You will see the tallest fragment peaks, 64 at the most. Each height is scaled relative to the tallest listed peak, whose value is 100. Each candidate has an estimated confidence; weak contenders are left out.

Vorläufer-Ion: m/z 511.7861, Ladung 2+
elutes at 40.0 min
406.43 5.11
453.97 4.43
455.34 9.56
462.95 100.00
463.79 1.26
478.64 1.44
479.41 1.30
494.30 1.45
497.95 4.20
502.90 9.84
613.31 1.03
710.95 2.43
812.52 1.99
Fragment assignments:
455.34: y8++
406.43: y8-H3PO4++
462.95: prec-H3PO4++
502.90: prec-H2O++
Match: LPAKLSVS(ph)K
Estimated confidence: 0.50
Close rivals: LPAKLS(ph)VSK, 0.40
Localization is not certain.
Source protein: Caveolae-associated protein 1 (Cavin1, O54724)
Protein positions: 164-172
Organism: Mus musculus
Precursor neutral mass: 1021.558 Da

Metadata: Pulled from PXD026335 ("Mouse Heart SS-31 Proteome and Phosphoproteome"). Source species: Mus musculus. Sample conditions: material: heart; extract: phosphopeptide enrichment (Fe-IMAC); method: LTQ Orbitrap Velos, CID ion trap MS/MS. The enzyme used for digestion was trypsin. Fragmentation was done with CID. Low-resolution MS/MS; allow 0.5 m/z on fragment masses.